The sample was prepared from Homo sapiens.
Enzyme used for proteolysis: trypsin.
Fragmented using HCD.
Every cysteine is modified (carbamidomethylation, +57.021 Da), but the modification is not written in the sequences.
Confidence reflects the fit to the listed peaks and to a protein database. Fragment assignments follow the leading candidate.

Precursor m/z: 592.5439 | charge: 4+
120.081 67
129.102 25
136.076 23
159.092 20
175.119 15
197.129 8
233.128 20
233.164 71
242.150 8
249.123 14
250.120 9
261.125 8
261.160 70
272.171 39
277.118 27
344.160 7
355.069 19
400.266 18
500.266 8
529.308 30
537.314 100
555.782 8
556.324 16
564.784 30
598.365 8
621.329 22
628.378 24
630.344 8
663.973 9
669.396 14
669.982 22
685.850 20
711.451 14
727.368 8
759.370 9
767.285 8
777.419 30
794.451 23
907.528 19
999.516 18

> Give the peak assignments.
y1 +R 175.119
y2 +P 272.171
y3 +K 400.266
y4 +E 529.308
y5 +V 628.378
y8 +NEQ 999.516
y8(2+) 500.266
y9(2+) +E 564.784
y10(2+) +I 621.329
y11(2+) +E 685.850
y12(2+) +M(+15.99) 759.370
y16(3+) 669.982
b2 +LF 261.160
y9-18(2+) 555.782
y12-64(2+) 727.368
a2 233.164
internal VP 197.129
internal PY-28 233.128
internal PY 261.125
imm. F 120.081
imm. Y 136.076

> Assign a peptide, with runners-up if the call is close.
LFVPYTEM(+15.99)EIENEQVEKPR
Posterior probability: 99%

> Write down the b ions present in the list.
b2.

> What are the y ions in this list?
y1, y2, y3, y4, y5, y8, y9, y10, y11, y12 and y16.